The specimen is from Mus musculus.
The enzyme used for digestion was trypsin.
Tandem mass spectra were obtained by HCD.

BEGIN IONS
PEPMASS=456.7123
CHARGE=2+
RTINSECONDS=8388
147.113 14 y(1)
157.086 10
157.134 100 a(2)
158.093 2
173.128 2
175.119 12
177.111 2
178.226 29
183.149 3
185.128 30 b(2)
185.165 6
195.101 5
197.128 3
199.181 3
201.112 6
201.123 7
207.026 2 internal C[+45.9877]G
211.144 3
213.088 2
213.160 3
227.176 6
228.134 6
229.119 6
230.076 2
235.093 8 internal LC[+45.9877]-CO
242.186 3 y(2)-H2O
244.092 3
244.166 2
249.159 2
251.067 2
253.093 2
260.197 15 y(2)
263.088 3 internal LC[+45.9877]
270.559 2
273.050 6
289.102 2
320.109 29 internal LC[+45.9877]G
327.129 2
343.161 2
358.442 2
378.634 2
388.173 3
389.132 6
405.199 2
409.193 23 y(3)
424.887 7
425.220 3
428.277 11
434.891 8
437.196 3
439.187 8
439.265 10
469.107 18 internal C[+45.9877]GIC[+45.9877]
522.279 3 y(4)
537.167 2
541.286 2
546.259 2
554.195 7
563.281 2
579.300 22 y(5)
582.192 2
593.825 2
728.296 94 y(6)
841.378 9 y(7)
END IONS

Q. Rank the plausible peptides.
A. ALC[+45.9877]GIC[+45.9877]LK 99%

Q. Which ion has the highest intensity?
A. The identity of the m/z 157.134 peak is a(2): the first 2 residues (AL), charge 1+, minus CO.

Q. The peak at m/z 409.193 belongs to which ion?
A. m/z 409.193 = y(3); the last 3 residues (CLK), charge 1+.